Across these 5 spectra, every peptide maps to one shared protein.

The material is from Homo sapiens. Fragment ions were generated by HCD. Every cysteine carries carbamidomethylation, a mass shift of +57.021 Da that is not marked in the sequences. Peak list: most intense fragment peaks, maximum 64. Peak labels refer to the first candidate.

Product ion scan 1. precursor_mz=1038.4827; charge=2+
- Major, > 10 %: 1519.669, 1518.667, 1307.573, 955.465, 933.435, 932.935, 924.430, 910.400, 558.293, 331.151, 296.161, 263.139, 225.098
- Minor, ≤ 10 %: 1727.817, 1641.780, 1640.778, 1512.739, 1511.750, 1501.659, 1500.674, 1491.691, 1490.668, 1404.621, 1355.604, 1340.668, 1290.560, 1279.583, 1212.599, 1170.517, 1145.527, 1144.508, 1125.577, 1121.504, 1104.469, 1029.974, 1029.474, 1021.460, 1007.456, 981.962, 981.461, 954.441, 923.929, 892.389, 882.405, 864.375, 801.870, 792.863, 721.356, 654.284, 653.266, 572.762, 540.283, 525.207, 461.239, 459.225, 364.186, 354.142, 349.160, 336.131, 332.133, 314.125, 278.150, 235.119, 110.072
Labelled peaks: 263.139: y2, 364.186: y3, 461.239: y4, 558.293: y5, 721.356: y6, 955.465: y8, 1125.577: y10, 1212.599: y11, 1340.668: y13, 1511.750: y15, 1640.778: y16, 1727.817: y17, 932.935: y18²⁺, 981.461: y19²⁺, 349.160: b3, 864.375: b9, 1121.504: b12, 1355.604: b14, 1518.667: b15, 540.283: y5-H2O, 923.929: y18-H2O²⁺, 924.430: y18-NH3²⁺, 331.151: b3-H2O, 332.133: b3-NH3, 1104.469: b12-NH3, 1500.674: b15-H2O, 1501.659: b15-NH3, 1490.668: a15, 1029.474: parent-H2O²⁺, 1029.974: parent-NH3²⁺, 225.098: internal HS, 235.119: internal PH, 278.150: internal PPT-H2O, 296.161: internal PPT, 336.131: internal HSE-H2O, 354.142: internal HSE, 459.225: internal YPPT, 110.072: immonium H, 933.435: y18²⁺ iso1, 981.962: y19²⁺ iso1, 1519.669: b15 iso1, 1641.780: y16 iso1
Potential peptides:
1) NPHSEGNGASGLPHYPPTPF [0.99]

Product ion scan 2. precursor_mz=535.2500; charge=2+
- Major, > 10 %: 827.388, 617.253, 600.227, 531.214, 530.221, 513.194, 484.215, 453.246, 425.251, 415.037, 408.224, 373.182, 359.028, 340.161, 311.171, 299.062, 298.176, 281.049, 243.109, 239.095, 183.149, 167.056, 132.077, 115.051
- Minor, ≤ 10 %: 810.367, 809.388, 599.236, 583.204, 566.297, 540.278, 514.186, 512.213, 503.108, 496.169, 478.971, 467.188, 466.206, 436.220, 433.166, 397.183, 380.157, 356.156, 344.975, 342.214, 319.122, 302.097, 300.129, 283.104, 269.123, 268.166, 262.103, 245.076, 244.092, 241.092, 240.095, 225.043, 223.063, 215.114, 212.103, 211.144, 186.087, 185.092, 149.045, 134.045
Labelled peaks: 134.045: y1, 262.103: y2, 319.122: y3, 433.166: y4, 530.221: y5, 617.253: y6, 827.388: y8, 115.051: b2, 243.109: b3, 340.161: b4, 453.246: b5, 540.278: b6, 244.092: y2-H2O, 245.076: y2-NH3, 302.097: y3-NH3, 512.213: y5-H2O, 513.194: y5-NH3, 600.227: y6-NH3, 810.367: y8-NH3, 436.220: b5-NH3, 215.114: a3, 425.251: a5, 183.149: internal PI-CO, 185.092: internal SP, 186.087: internal GQ, 211.144: internal PI, 212.103: internal PN, 269.123: internal PNG, 298.176: internal PIS, 300.129: internal NGQ, 356.156: internal SPNG, 397.183: internal PNGQ, 566.297: internal PISPNG
Potential peptides:
1) GGQPISPNGQD [0.99]

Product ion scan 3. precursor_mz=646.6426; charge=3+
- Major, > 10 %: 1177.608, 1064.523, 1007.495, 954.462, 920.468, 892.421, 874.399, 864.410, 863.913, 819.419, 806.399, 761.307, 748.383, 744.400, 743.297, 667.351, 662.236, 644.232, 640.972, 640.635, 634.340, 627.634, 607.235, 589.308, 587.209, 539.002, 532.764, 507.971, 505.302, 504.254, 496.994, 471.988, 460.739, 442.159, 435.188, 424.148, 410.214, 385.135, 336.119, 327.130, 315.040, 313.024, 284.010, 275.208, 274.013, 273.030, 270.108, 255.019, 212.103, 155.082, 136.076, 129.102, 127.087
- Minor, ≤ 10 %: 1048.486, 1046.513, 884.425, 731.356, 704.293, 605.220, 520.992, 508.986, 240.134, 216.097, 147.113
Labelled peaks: 147.113: y1, 275.208: y2, 505.302: y4, 634.340: y5, 748.383: y6, 819.419: y7, 410.214: y7²⁺, 920.468: y8, 460.739: y8²⁺, 1007.495: y9, 504.254: y9²⁺, 1064.523: y10, 532.764: y10²⁺, 1177.608: y11, 589.308: y11²⁺, 667.351: y13²⁺, 806.399: y15²⁺, 863.913: y16²⁺, 892.421: y17²⁺, 627.634: y18³⁺, 155.082: b2, 212.103: b3, 327.130: b4, 442.159: b5, 605.220: b6, 662.236: b7, 761.307: b8, 874.399: b9, 129.102: y1-H2O, 731.356: y6-NH3, 1046.513: y10-H2O, 424.148: b5-H2O, 587.209: b6-H2O, 644.232: b7-H2O, 743.297: b8-H2O, 127.087: a2, 640.635: parent-H2O³⁺, 640.972: parent-NH3³⁺, 270.108: internal PGD, 336.119: internal DYG, 385.135: internal PGDD, 435.188: internal DYGV, 136.076: immonium Y, 864.410: y16²⁺ iso1
Potential peptides:
1) GPGDDYGVLGSTANETEKK [0.98]

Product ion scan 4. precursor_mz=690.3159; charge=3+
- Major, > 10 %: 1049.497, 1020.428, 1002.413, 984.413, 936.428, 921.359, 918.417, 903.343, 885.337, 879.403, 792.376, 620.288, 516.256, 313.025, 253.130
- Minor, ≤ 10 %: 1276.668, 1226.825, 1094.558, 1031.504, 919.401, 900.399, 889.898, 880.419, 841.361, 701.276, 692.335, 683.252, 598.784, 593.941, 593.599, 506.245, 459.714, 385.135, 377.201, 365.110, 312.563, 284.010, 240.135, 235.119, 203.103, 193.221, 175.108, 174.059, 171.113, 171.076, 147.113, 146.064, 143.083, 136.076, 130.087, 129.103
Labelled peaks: 147.113: y1, 377.201: y3, 506.245: y4, 620.288: y5, 792.376: y7, 879.403: y8, 936.428: y9, 203.103: b2, 701.276: b8, 921.359: b10, 1020.428: b11, 129.103: y1-H2O, 130.087: y1-NH3, 918.417: y9-H2O, 919.401: y9-NH3, 459.714: y9-H2O²⁺, 1031.504: y10-H2O, 516.256: y10-H2O²⁺, 903.343: b10-H2O, 1002.413: b11-H2O, 175.108: a2, 171.113: internal LG, 385.135: internal PGDD, 136.076: immonium Y
Potential peptides:
1) TTGGPGDDYGVLGSTANETEK [0.99]

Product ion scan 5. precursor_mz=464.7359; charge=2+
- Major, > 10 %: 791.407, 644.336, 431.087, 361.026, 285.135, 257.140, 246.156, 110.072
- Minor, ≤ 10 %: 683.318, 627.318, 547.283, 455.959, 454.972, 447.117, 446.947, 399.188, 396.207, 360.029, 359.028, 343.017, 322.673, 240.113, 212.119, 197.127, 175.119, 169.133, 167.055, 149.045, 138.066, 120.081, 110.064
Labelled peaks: 175.119: y1, 246.156: y2, 547.283: y5, 644.336: y6, 322.673: y6²⁺, 791.407: y7, 396.207: y7²⁺, 285.135: b2, 683.318: b6, 257.140: a2, 169.133: internal PV-CO, 197.127: internal PV, 399.188: internal PVSD, 110.072: immonium H, 120.081: immonium F
Potential peptides:
1) HFPVSDAR [0.98]

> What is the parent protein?
Homeobox protein MOX-1 (MEOX1, P50221).

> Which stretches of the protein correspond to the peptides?
NPHSEGNGASGLPHYPPTPF (24-43), HFPVSDAR (95-102), TTGGPGDDYGVLGSTANETEK (126-146), GPGDDYGVLGSTANETEKK (129-147), GGQPISPNGQD (231-241).

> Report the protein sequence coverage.
Sequence coverage is 24% (61 of 254 residues).